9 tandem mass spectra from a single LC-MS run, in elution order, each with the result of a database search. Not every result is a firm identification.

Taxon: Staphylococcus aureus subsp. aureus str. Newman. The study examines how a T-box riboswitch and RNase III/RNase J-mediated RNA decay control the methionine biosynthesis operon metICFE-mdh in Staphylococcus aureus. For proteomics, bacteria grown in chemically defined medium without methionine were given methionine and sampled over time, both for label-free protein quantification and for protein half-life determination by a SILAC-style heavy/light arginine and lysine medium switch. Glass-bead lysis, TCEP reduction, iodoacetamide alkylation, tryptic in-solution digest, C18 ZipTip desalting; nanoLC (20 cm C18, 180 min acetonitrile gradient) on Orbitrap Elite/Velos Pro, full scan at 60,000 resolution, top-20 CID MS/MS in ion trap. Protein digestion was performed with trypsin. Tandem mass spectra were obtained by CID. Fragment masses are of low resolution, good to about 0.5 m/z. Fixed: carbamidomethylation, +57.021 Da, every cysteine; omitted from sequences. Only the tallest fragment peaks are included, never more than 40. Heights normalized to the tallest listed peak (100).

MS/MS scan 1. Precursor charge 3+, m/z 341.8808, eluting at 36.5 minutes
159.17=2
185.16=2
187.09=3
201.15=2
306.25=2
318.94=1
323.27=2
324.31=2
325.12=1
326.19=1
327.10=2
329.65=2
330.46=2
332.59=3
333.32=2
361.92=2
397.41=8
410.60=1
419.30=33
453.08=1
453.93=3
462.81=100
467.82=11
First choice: not identified

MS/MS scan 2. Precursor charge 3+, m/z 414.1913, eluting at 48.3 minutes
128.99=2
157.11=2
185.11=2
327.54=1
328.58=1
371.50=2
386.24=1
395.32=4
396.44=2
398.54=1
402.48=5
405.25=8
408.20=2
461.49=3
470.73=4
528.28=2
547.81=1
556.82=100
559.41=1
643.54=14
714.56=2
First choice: GAGDENFDHLR[+10.0083] (leaning)
Ions assigned:
185.11: y(1)
470.73: y(7)(2+)
528.28: y(8)(2+)
556.82: y(9)(2+)
408.20: precursor-18(3+)

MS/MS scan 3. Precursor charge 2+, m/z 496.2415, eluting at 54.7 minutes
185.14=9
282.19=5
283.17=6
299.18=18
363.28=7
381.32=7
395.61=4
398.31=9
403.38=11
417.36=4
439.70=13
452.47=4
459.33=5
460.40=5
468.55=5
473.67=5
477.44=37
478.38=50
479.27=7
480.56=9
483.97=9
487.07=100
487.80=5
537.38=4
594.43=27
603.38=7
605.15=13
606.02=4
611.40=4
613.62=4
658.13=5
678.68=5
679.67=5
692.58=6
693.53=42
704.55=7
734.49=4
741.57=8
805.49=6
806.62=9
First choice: DATTSLMSR[+10.0083] (leaning)
Ions assigned:
185.14: y(1)
603.38: y(5)
704.55: y(6)
805.49: y(7)
403.38: y(3) or y(7)(2+)
487.07: precursor-18(2+)

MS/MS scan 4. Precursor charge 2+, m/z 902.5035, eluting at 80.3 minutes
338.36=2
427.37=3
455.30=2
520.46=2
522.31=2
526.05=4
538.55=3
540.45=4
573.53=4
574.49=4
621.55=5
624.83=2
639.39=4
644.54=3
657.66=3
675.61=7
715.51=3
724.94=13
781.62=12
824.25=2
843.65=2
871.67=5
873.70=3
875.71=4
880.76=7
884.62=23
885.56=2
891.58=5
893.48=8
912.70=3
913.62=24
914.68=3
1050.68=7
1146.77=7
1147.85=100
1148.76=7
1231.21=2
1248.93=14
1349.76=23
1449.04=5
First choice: EIIVTTPHPTAAFVAAR[+10.0083] (confident)
Elemental formula: C76[13C]6H132N18[15N]4O23 | Error: +0.3 ppm | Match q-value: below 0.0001 | Order taken from the database: E1-I2, P9-T10, F13-R17
Ions assigned:
573.53: y(5)
644.54: y(6)
715.51: y(7)
913.62: y(9)
1050.68: y(10)
526.05: y(10)(2+)
1147.85: y(11)
1248.93: y(12)
1349.76: y(13)
675.61: y(13)(2+)
1449.04: y(14)
724.94: y(14)(2+)
781.62: y(15)(2+)
657.66: b(6)
891.58: b(8)
338.36: b(3)-18
538.55: b(5)-18
639.39: b(6)-18
873.70: b(8)-18
427.37: a(4)
914.68: y(9) iso1
1148.76: y(11) iso1

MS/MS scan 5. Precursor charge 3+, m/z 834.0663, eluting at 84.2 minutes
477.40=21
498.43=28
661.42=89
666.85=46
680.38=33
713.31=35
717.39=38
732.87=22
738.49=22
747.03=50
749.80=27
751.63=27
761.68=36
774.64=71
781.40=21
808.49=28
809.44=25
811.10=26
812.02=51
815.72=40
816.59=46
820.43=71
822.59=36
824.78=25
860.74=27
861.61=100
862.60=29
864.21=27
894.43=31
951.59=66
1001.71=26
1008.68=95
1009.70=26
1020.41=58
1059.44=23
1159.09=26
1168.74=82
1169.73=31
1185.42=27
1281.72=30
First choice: MSDQHNLK[+8.0142]EQLCFSLYNAQR[+10.0083] (confident)
Elemental formula: C93[13C]12H164N26[15N]6O34S2 | Error: +0.7 ppm | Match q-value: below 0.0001 | Order taken from the database: D3-Q4, L7-Q10, A18-R20
Ions assigned:
498.43: y(4)
661.42: y(5)
774.64: y(6)
861.61: y(7)
1008.68: y(8)
1168.74: y(9)
1281.72: y(10)
894.43: y(14)(2+)
951.59: y(15)(2+)
1020.41: y(16)(2+)
761.68: y(18)(3+)
1185.42: y(19)(2+)
713.31: b(6)
666.85: b(11)(2+)
747.03: b(12)(2+)
820.43: b(13)(2+)
864.21: b(14)(2+)
1059.44: b(17)(2+)
808.49: b(7)-18
862.60: y(7) iso1
1009.70: y(8) iso1
1169.73: y(9) iso1

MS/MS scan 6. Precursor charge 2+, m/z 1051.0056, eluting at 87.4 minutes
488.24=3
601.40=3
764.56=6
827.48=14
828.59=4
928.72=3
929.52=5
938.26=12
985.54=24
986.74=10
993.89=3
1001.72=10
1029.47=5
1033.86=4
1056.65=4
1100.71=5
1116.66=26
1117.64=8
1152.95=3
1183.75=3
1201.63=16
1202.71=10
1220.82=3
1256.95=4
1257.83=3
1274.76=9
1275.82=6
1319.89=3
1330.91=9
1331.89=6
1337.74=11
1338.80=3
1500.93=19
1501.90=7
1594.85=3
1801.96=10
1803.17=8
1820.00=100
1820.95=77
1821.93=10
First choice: LICDVYK[+8.0142]TDGTPFEGDPR[+10.0083] (confident)
Elemental formula: C79[13C]12H139N17[15N]6O31S | Error: +0.7 ppm | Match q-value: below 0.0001 | Order taken from the database: C3-V5, P12-D16, P17-R18
Ions assigned:
827.48: y(7)
928.72: y(8)
985.54: y(9)
1100.71: y(10)
1201.63: y(11)
1337.74: y(12)
1500.93: y(13)
938.26: y(16)(2+)
601.40: b(5)
764.56: b(6)
1001.72: b(8)
1116.66: b(9)
1274.76: b(11)
1820.00: b(16)
1183.75: y(11)-18
1319.89: y(12)-18
1801.96: b(16)-18
828.59: y(7) iso1
1117.64: b(9) iso1
1202.71: y(11) iso1
1275.82: b(11) iso1
1338.80: y(12) iso1
1820.95: b(16) iso1

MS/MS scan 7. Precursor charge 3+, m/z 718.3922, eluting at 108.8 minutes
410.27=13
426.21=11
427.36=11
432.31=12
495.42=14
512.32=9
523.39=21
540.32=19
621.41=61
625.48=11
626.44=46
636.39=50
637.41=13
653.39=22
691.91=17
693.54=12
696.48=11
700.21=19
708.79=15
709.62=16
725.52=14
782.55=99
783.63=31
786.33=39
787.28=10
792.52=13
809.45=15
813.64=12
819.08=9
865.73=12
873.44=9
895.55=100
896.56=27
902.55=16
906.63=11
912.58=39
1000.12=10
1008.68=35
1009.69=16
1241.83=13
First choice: R[+10.0083]LFEQEVPEIYDGTVIVK[+8.0142] (tentative)
Ions assigned:
902.55: y(8)
1241.83: y(11)
621.41: y(11)(2+)
813.64: b(6)
912.58: b(7)
626.44: b(10)(2+)
1000.12: b(17)(2+)
410.27: b(3)-17
895.55: b(7)-17
896.56: b(7)-17 iso1

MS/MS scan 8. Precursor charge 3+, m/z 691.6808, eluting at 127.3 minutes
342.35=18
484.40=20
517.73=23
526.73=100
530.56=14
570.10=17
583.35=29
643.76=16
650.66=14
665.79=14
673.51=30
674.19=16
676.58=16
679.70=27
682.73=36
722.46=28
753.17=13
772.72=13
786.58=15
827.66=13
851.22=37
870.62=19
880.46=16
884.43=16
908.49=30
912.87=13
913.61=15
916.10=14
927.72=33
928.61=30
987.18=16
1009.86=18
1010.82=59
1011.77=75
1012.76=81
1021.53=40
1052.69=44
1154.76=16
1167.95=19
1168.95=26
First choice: AFDTTGEWLPQETLDTIK[+8.0142] (fairly confident)
Elemental formula: C87[13C]6H141N19[15N]2O32 | Error: +0.6 ppm | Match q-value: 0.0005 | Order taken from the database: A1-D3, T4-E7, P10-Q11, E12-L14, D15-K18
Ions assigned:
484.40: y(4)
827.66: y(7)
1052.69: y(9)
526.73: y(9)(2+)
583.35: y(10)(2+)
676.58: y(11)(2+)
870.62: y(15)(2+)
722.46: b(7)
908.49: b(8)
1021.53: b(9)
786.58: b(14)-18(2+)
880.46: a(8)

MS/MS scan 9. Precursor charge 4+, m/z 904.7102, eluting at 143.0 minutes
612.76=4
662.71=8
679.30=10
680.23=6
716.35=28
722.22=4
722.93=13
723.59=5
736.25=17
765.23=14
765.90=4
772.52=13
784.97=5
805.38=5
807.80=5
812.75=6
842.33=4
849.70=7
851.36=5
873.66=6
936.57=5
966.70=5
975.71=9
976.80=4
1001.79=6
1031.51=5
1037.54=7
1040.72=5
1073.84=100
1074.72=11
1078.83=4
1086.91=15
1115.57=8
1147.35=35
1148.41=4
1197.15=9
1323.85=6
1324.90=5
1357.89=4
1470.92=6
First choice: VR[+10.0083]EILDLPDYVFPVFGMAVGEPADDENGAAK[+8.0142]PR[+10.0083] (fairly confident)
Elemental formula: C143[13C]18H247N31[15N]10O50S | Error: +1.2 ppm | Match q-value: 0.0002 | Order taken from the database: V1-L7, P8-V11, P13-G16, G20-R33
Ions assigned:
722.93: y(14)(2+)
772.52: y(15)(2+)
873.66: y(17)(2+)
1073.84: y(21)(2+)
716.35: y(21)(3+)
1147.35: y(22)(2+)
765.23: y(22)(3+)
849.70: b(7)
1323.85: b(11)
662.71: b(11)(2+)
1470.92: b(12)
736.25: b(12)(2+)
1001.79: b(17)(2+)
1086.91: b(19)(2+)
975.71: y(9) or y(19)(2+)
1324.90: b(11) iso1